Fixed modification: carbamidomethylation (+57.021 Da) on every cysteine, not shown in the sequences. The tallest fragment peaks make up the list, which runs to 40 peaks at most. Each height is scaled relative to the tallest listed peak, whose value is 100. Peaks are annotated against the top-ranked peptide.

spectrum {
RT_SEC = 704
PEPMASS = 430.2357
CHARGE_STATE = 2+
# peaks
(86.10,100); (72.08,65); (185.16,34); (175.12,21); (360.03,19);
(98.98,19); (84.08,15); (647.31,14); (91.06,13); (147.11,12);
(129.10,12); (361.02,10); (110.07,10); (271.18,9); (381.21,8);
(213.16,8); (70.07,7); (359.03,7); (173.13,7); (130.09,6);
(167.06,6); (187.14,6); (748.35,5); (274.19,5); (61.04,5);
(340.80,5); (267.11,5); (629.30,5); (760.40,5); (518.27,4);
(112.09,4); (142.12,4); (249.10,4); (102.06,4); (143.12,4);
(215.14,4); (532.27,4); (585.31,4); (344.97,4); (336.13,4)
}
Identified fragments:
- imm V, 72.08
- imm K-NH3, 84.08
- imm L/I, 86.10
- imm E, 102.06
- imm H, 110.07
- y1-H2O, 129.10
- y1-NH3, 130.09
- y1, 147.11
- a2, 185.16
- b2, 213.16
- int. EH-H2O, 249.10
- int. EH, 267.11
- y3, 381.21
- y4, 518.27
- y5-H2O, 629.30
- y5, 647.31
- y6, 760.40
Sequence: VLEHSFK
Confidence: firm
PTMs: none
Chemical formula: C40H62N10O11
Calculated mass: 858.4600 Da
Precursor mass error: -3.6 ppm
Share of listed intensity explained: 64%
From protein: Putative Proteasome, beta subunit (NITMOv2_0803, A0A0K2G8F0)
Residues: 91-97
Organism: Nitrospira moscoviensis
Observed mass: 858.457 Da
Residues whose order the peaks leave open: S5-F6

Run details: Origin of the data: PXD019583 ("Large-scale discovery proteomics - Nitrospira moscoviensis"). The sample comes from Nitrospira moscoviensis. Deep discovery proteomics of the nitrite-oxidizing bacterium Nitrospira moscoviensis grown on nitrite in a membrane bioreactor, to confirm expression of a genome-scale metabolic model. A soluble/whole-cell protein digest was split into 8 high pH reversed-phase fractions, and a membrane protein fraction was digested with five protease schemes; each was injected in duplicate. Conditions of this sample: run type: fraction series; strain: M-1; genome: NZ_CP011801.1; material: cells; medium: NOB mineral salts medium with nitrite; setting: membrane bioreactor, steady state; extract: soluble protein fraction, high pH reversed-phase fractionated; fraction: high pH fraction 8. Proteins were digested with trypsin. MS/MS acquired on Q Exactive.